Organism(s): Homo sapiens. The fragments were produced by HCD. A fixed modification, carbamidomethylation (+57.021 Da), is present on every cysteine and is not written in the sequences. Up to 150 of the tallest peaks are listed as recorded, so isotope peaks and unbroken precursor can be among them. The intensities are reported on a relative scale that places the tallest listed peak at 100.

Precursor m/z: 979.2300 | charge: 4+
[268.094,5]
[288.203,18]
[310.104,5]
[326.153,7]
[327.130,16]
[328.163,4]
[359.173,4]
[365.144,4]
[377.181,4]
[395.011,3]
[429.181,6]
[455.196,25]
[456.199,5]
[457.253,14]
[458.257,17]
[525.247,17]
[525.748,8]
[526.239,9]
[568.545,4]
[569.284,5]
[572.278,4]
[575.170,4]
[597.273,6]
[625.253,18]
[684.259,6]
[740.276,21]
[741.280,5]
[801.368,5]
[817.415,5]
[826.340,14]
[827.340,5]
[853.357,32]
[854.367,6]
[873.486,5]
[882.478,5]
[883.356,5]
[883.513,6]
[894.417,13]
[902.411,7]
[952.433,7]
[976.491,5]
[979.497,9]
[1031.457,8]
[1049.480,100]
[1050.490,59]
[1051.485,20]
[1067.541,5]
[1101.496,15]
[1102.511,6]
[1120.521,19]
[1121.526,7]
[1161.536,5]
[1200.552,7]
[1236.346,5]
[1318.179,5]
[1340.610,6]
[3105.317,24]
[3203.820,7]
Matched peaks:
| m/z | ion |
|---|---|
| 328.16 | y3+ +TAH |
| 625.25 | y5+ +CH |
| 740.28 | y6+ +D |
| 853.36 | y7+ +L |
| 952.43 | y8+ +V |
| 1049.48 | y9+ +P |
| 525.25 | y9++ |
| 1120.52 | y10+ +A |
| 1340.61 | y12+ +GY |
| 327.13 | b3+ +NDP |
| 684.26 | b6+ +PME |
| 826.34 | b8+ +AA |
| 883.36 | b9+ +G |
| 1031.46 | y9-H2O+ |
| 310.10 | b3-NH3+ |
| 326.15 | internal PPM |
| 377.18 | internal AGFT |
| 429.18 | internal PMEA |
| 455.20 | internal PPME |
| 597.27 | internal PPMEAA |
| 456.20 | internal PPME iso1 |
| 525.75 | y9++ iso1 |
| 741.28 | y6+ iso1 |
| 827.34 | b8+ iso1 |
| 854.37 | y7+ iso1 |
| 1050.49 | y9+ iso1 |
| 1051.49 | y9+ iso2 |
| 1121.53 | y10+ iso1 |
Peptide: NDPPMEAAGFTAQVIILNHPGQISAGYAPVLDCHTAH with an M+1 precursor (high, 85%)
Modifications: only the fixed ones; Elemental formula: C172H262N48O53S2; Monoisotopic mass: 3911.8723 Da; Share of listed intensity explained: 66%; Bond coverage: 12 of 36; From protein: Elongation factor 1-alpha 1 (EEF1A1, P68104); Measured neutral mass: 3912.891 Da (M+1 peak); Order taken from the database: N1-P3, P4-E6, F10-A25, G26-Y27, C33-H34, T35-H37